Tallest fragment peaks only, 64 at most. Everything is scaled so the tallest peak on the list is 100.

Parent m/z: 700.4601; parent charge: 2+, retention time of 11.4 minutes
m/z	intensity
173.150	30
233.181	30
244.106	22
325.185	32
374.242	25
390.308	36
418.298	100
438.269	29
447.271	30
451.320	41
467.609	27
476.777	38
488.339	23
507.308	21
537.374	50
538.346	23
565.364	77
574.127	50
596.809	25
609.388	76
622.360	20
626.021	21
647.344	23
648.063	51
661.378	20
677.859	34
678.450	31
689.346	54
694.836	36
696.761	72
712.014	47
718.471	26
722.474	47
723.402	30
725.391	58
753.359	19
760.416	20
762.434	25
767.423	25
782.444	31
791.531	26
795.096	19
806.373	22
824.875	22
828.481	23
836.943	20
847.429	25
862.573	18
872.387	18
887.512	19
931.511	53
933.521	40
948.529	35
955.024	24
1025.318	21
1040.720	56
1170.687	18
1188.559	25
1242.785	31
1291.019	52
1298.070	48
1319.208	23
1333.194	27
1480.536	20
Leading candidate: [TMTpro]-LFIIASK[TMTpro]
Est. probability: 0.80
Other candidates: [TMTpro]-IFLIASK[TMTpro], probability 0.20
Measured neutral mass: 1398.906 Da
Ion assignments, assuming the first: int(FII) at 374.24; a(1) at 390.31; b(1) at 418.30; y(1) at 451.32; a(2) at 537.37; y(2) at 538.35; b(2) at 565.36; y(3) at 609.39; b(3) at 678.45; y(4) at 722.47; b(4) at 791.53; b(5) at 862.57

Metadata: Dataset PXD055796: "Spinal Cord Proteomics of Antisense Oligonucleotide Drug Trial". The sample originates from Homo sapiens. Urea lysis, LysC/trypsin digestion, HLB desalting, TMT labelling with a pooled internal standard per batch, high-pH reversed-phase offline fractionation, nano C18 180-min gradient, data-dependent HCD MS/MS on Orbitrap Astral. Proteins were cut into peptides with trypsin. Fragment spectra were generated by HCD and measured on Orbitrap Astral.